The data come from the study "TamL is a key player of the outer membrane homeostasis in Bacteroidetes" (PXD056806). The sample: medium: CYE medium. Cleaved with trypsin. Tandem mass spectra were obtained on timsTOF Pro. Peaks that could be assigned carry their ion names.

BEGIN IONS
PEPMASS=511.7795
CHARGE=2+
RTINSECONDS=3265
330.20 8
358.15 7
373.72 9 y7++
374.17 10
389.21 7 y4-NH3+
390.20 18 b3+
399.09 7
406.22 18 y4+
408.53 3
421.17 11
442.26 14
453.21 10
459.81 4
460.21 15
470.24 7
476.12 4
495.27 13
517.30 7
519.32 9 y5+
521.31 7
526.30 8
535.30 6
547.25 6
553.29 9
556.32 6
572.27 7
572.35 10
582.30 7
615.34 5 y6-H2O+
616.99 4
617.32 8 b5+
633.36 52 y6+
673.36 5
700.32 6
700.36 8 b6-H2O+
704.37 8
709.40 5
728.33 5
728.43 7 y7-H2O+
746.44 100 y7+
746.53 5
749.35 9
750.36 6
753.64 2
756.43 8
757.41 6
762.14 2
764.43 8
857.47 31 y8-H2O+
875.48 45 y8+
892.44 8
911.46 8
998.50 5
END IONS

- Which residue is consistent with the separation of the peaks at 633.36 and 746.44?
  Subtraction gives 113.08, which matches the residue mass of leucine or isoleucine (L/I) (113.08).

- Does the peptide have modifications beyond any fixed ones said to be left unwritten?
  Modifications to report: none.

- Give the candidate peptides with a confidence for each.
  {"FEINITGTK": "very high"}

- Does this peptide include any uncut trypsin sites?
  Zero.